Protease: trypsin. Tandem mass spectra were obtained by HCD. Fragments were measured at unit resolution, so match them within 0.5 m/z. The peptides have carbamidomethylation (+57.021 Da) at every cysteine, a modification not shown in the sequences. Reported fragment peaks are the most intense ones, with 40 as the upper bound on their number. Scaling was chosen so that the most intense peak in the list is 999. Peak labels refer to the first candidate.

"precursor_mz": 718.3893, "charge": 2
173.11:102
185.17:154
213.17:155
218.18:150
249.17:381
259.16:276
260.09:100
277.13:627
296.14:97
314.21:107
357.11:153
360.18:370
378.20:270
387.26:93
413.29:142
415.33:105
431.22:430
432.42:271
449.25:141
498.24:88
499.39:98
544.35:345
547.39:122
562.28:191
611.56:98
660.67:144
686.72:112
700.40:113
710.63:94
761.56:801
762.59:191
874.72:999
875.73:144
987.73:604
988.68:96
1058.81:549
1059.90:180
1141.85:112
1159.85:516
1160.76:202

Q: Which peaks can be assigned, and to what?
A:
ion	m/z
y2 +AK	218.18
y4 +TL	432.42
y5 +D	547.39
y7 +TL	761.56
y8 +L	874.72
y9 +L	987.73
y10 +A	1058.81
y11 +T	1159.85
b2 +M[+15.9949]E	277.13
b3 +T	378.20
b4 +A	449.25
b5 +L	562.28
y4-NH3	415.33
y11-H2O	1141.85
b2-H2O	259.16
b3-H2O	360.18
b4-H2O	431.22
b5-H2O	544.35
a2	249.17
y7 isotope	762.59
y8 isotope	875.73
y9 isotope	988.68
y10 isotope	1059.90
y11 isotope	1160.76

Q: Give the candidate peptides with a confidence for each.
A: M[+15.9949]ETALLTLDTLAK
Assignment confidence: 0.99
Could also be: nothing close

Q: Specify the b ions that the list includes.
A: b2, b3, b4 and b5.

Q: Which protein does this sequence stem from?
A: YbjN domain-containing protein (DR_1245, Q9RUY5), residues 13 to 25.

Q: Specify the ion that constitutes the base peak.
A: The peak at m/z 874.72 is assigned to y8, which represents the last 8 residues (LTLDTLAK), charge 1+.